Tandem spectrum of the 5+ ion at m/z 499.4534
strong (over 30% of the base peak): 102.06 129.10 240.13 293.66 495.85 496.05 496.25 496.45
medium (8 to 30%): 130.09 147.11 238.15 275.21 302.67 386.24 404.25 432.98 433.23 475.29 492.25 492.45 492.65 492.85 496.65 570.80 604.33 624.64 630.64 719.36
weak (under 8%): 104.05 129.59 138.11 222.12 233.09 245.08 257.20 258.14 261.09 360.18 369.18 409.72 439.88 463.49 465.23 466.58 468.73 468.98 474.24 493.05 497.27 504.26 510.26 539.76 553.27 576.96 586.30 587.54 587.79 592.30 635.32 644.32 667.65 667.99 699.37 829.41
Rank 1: EKEKEKKEEEKMEVDEAEKK (prob. 99%)
Modifications: none; Elemental formula: C104H177N27O41S; Calculated mass: 2492.2316 Da; Backbone bonds with an ion: 11 of 19
Assignments:
- y1, 147.11
- y2, 275.21
- y2²⁺, 138.11
- y3, 404.25
- y4, 475.29
- y4²⁺, 238.15
- y5, 604.33
- y5²⁺, 302.67
- y6, 719.36
- y6²⁺, 360.18
- y7²⁺, 409.72
- y8²⁺, 474.24
- y9²⁺, 539.76
- b2, 258.14
- b5, 644.32
- b14³⁺, 592.30
- b15³⁺, 630.64
- y1-H2O, 129.10
- y1-NH3, 130.09
- y2-H2O, 257.20
- y2-NH3²⁺, 129.59
- y3-H2O, 386.24
- y5-H2O²⁺, 293.66
- y8-H2O²⁺, 465.23
- b2-H2O, 240.13
- b3-H2O, 369.18
- b4-H2O, 497.27
- b9-H2O²⁺, 570.80
- b10-H2O²⁺, 635.32
- b11-H2O²⁺, 699.37
- b13-H2O²⁺, 829.41
- a1, 102.06
- p-H2O⁵⁺, 495.85
- p-NH3⁵⁺, 496.05
- int. ME-CO, 233.09
- int. DE, 245.08
- int. ME, 261.09
- Imm-M, 104.05
- p-NH3⁵⁺ isotope, 496.25
- p-NH3⁵⁺ 2nd isotope, 496.45
- p-NH3⁵⁺ 3rd isotope, 496.65

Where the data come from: The sample material stems from Homo sapiens. Sample conditions: method: strong cation exchange fractionation; extract: strong cation exchange peptide fraction; fraction: SCX fraction 5. Proteolysis was carried out with trypsin. Fragmented by HCD.